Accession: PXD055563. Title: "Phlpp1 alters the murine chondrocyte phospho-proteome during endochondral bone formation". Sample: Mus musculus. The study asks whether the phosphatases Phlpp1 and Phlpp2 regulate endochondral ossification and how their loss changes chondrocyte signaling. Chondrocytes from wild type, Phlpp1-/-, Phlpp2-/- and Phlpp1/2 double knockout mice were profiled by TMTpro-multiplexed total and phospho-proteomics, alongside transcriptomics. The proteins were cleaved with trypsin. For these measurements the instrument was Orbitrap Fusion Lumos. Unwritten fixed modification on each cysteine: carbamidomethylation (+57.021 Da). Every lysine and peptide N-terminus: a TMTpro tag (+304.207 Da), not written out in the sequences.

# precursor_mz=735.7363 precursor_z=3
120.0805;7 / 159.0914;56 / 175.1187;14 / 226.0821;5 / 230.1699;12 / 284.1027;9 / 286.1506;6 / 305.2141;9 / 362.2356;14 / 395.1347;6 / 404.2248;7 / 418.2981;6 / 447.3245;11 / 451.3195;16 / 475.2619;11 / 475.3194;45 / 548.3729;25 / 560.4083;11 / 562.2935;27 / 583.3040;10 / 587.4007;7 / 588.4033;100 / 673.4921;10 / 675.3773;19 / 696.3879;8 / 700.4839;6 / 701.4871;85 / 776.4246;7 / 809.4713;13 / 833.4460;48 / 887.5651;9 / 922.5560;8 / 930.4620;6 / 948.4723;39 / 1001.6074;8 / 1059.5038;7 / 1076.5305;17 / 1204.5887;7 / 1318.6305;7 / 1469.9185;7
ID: GLLLWNQQDGTLSATQR, confident, 99%
Modified residues: only the fixed ones | Formula: C90[13C]7H158N26[15N]2O30 | Calculated mass: 2204.1874 Da | Error: -0.2 ppm | Explained intensity: 80% | Bonds covered: 15 of 16 | Source protein: ER membrane protein complex subunit 10 (Emc10, Q3TAS6) | Organism: Mus musculus | Precursor neutral mass: 2204.187 Da | Order not fixed by the main ion series: T15-Q16
Assignments: 159.0914 W immonium, 175.1187 y1, 286.1506 y2-NH3, 305.2141 cleaved tag, 362.2356 b1, 404.2248 y3, 447.3245 a2, 475.2619 y4, 475.3194 b2, 560.4083 a3, 562.2935 y5, 588.4033 b3, 673.4921 a4, 675.3773 y6, 701.4871 b4, 776.4246 y7, 833.4460 y8, 887.5651 b5, 930.4620 y9-H2O, 948.4723 y9, 1001.6074 b6, 1059.5038 y10-NH3, 1076.5305 y10, 1204.5887 y11, 1318.6305 y12